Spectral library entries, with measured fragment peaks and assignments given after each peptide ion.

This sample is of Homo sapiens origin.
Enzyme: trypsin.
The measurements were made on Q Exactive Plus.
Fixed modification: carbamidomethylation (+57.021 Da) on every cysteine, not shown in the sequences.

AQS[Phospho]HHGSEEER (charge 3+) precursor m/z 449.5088
<pre>
129.102   130;
166.050   33;
175.119   219 <y1>;
179.093   39;
183.076   176 <b2-17>;
200.104   126 <b2>;
207.088   73;
222.089   39;
227.103   34;
244.141   43;
252.098   125;
254.608   41;
258.127   40;
269.124   48 <b3-98>;
274.651   48;
275.149   107;
286.122   32;
304.161   518 <y2>;
318.118   34;
323.638   138;
338.138   38;
344.149   179 <b7-98^2+>;
350.484   80;
350.646   41;
356.830   83;
363.025   106;
371.148   89;
375.489   44;
381.491   175;
383.548   32;
387.167   166;
387.496   539;
393.498   36;
399.167   148;
405.171   568;
410.847   44;
411.175   126;
413.177   71 <y7-18^2+>;
416.850   351 <p-98^3+>;
422.183   582 <y7^2+>;
427.184   88;
433.204   274 <y3>;
437.832   33;
438.165   43;
455.179   103;
473.194   300 <b9-98^2+>;
490.713   342 <y8^2+>;
501.303   180;
507.706   157;
510.712   44;
516.710   120;
525.224   786 <y9-98^2+>;
530.218   49;
539.222   104;
544.237   80 <y4-18>;
562.245   214 <y4>;
571.736   260;
580.243   999;
589.254   118 <y10-98^2+>;
594.241   71;
649.279   248 <y5>;
688.290   80 <y6-18>;
706.299   898 <y6>;
843.359   344 <y7>
</pre>
How sure: 0.99

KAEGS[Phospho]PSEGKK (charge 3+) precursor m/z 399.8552
<pre>
129.102   843 <y1-18>;
136.061   69;
147.112   99 <y1>;
150.061   67;
155.117   71;
175.015   92;
175.119   91;
186.124   132;
199.073   105;
245.126   84;
254.132   997;
257.447   74;
262.644   999;
301.847   162;
323.184   95 <y6^2+>;
332.227   156 <y3>;
361.521   135;
440.338   90;
461.270   347 <y4>;
548.302   382 <y5>;
581.368   103
</pre>
How sure: 0.95